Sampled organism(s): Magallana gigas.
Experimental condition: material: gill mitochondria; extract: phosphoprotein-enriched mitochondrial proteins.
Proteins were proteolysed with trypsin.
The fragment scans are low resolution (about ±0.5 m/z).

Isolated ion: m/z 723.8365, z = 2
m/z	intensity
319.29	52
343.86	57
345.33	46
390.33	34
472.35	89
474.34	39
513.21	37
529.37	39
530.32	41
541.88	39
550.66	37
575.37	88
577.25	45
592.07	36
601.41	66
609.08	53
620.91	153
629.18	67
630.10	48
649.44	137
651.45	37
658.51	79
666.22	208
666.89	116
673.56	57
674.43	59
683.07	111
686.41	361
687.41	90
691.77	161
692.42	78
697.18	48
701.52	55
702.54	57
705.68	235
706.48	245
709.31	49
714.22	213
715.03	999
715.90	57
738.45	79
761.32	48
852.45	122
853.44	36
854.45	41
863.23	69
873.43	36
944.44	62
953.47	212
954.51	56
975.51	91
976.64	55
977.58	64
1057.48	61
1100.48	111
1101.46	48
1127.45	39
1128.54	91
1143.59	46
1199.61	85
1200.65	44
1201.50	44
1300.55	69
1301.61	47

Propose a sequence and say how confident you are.
MGGTM(+15.99)TNYTEVVK, probability 99%

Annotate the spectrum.
345.33  y3
474.34  y4
575.37  y5
738.45  y6
852.45  y7
953.47  y8
1100.48  y9
658.51  y12^2
709.31  b7
1300.55  b12
620.91  y11-H2O^2
649.44  y12-H2O^2
577.25  b6-H2O
854.45  b8-H2O
715.03  p-H2O^2
853.44  y7 iso1
954.51  y8 iso1
1101.46  y9 iso1
1301.61  b12 iso1

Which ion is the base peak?
m/z 715.03 is labelled p-H2O^2, which refers to the whole peptide after loss of water.

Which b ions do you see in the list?
b7 and b12.